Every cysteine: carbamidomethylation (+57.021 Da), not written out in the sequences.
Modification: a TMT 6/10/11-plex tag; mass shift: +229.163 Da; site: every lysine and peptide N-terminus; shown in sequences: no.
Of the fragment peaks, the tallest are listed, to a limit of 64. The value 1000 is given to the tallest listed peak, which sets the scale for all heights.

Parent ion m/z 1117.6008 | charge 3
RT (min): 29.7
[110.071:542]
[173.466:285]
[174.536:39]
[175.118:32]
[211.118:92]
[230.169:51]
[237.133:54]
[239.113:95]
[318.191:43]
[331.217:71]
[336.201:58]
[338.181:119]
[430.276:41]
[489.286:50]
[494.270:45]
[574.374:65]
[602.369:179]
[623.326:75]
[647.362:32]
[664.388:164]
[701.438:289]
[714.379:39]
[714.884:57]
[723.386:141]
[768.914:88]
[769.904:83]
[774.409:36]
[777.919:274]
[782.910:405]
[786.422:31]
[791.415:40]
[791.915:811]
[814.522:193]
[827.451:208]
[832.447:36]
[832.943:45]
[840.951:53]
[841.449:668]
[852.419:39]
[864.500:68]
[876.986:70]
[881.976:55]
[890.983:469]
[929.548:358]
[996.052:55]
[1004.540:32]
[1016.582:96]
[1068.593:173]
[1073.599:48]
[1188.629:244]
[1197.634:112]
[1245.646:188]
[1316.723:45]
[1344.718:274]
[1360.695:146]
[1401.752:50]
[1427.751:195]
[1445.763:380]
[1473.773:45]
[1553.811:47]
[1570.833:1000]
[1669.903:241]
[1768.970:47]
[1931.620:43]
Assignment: TTGIVLDSGDGVTHVVPIYEGFSLPHAIAR (confidence 99%)
Mods: only the fixed ones
Formula: C149[13C]4H241N38[15N]O45
Calculated mass: 3349.7873 Da
Precursor error: -2.0 ppm
Protein match: Actin (CTHT_0062070, G0SE15)
Residues: 148-177
Neutral mass: 3349.781 Da
Stretches of unproven order: T2-G3, G21-F22, S23-L24, P25-H26, A27-A29
Interpreted peaks:
mz,ion
110.07,immonium H
175.12,y1
211.12,TH-CO internal
230.17,whole tag
237.13,HV internal
239.11,TH internal
331.22,b1
336.20,HVV internal
338.18,VTH internal
430.28,y4
489.29,b3
574.37,a4
602.37,b4
647.36,y6-NH3
664.39,y6
701.44,b5
782.91,b14-H2O(2+)
791.92,b14(2+)
814.52,b6
832.45,b15-H2O(2+)
832.94,b15-H2O(2+) isotope
841.45,b15(2+)
864.50,y8
881.98,b16-H2O(2+)
890.98,b16(2+)
929.55,b7
996.05,b18(2+)
1016.58,b8
1068.59,y10
1073.60,b9
1188.63,b10
1197.63,y11
1245.65,b11
1316.72,a12
1344.72,b12
1360.70,y12
1427.75,b13-H2O
1445.76,b13
1473.77,y13
1553.81,y14-NH3
1570.83,y14
1669.90,y15
1768.97,y16

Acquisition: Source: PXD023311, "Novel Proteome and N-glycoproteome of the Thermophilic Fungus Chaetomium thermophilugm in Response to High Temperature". The sample material stems from Thermochaetoides thermophila. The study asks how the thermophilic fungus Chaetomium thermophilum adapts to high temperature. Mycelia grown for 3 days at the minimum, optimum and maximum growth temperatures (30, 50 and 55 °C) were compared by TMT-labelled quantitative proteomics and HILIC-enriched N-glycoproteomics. Conditions of this sample: strain: CGMCC 3.17990; material: mycelium; medium: CCM medium; time: 3 days growth; temperature: 30, 50 and 55 °C mixed in one TMT set; fraction: 10. The protease here was trypsin. The spectra come from Q Exactive Plus, and fragmentation was by HCD.